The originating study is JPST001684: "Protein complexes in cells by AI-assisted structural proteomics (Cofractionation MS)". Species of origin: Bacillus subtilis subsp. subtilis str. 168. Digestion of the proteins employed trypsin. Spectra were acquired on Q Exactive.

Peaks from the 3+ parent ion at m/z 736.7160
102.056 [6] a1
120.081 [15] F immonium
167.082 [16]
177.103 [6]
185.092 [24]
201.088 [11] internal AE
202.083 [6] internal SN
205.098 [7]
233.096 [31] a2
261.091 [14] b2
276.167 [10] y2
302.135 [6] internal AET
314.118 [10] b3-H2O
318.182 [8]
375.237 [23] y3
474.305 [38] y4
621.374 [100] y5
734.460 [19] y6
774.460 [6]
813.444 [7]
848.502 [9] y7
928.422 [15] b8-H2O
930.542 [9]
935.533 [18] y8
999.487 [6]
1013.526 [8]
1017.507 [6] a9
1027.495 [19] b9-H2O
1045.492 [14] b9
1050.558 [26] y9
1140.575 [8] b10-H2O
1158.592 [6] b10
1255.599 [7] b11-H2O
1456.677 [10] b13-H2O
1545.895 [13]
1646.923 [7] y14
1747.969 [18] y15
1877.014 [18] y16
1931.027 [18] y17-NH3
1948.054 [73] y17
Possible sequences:
- EMAETLRDVIDSNIFVVSR(+14.02) (confidence 90%)
Calculated mass: 2207.1256 Da
Precursor error: +0.3 ppm
Intensity explained: 84%
Bonds covered: 13 of 18
Observed mass: 2207.126 Da
Order not shown by the fragments: E1-M2, L6-V9, S18-R19